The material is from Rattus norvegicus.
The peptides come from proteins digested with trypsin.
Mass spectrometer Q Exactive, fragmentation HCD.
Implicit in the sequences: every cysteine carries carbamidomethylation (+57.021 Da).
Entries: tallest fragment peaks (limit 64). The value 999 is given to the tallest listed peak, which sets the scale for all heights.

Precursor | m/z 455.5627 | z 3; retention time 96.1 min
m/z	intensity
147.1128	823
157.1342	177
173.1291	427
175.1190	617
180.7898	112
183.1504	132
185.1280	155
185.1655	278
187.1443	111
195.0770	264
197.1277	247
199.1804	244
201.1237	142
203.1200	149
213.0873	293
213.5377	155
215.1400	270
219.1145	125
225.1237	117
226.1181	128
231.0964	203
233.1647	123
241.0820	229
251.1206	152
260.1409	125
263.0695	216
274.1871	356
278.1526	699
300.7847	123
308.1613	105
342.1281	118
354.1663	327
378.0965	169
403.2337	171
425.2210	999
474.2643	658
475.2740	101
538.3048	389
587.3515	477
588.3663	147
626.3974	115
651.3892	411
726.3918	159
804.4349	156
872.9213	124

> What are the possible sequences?
* SLDM(+15.99)DSIIAEVR - high, 99%

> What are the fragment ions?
[(173.1291, "a2"), (175.1190, "y1"), (201.1237, "b2"), (274.1871, "y2"), (378.0965, "int DM(+15.99)D"), (403.2337, "y3"), (474.2643, "y4"), (587.3515, "y5")]